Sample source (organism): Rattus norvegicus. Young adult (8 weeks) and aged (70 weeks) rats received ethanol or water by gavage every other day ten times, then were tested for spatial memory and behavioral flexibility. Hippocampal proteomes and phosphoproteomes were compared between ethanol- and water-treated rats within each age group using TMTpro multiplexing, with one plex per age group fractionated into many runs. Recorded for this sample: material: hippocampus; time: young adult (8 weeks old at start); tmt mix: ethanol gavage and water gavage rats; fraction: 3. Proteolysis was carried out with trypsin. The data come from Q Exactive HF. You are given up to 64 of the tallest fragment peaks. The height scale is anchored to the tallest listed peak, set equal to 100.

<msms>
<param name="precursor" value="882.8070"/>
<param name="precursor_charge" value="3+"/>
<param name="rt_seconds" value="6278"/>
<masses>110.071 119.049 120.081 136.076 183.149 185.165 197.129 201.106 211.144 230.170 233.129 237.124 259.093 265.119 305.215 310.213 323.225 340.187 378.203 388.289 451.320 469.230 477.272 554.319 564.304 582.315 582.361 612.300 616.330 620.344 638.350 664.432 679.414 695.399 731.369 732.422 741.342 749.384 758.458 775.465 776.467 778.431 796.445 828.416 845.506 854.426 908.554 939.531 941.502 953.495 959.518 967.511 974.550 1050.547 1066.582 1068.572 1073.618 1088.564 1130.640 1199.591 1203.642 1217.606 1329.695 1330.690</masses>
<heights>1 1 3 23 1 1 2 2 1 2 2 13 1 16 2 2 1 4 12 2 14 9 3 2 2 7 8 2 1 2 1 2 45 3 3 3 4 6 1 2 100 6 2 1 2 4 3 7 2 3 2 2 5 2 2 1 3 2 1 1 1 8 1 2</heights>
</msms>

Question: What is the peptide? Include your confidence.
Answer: TYLVSGQPLEEIITYYPPMK(tmtpro), probability 99%

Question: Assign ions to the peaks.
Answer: 776.467: y(4); 679.414: y(3); 136.076: immonium Y; 265.119: b(2); 451.320: y(1); 237.124: a(2); 378.203: b(3); 469.230: PLEE internal; 582.361: y(2); 1217.606: b(11); 939.531: y(5); 582.315: PLEEI internal; 749.384: b(7); 340.187: PLE internal; 695.399: PLEEII internal; 477.272: b(4); 731.369: b(7)-H2O; 1088.564: b(10); 1330.690: b(12); 305.215: intact tag; 959.518: b(9); 564.304: b(5); 941.502: b(9)-H2O; 183.149: PL-CO internal; 259.093: EE internal; 211.144: PL internal; 758.458: y(4)-H2O; 1199.591: b(11)-H2O; 1203.642: y(7)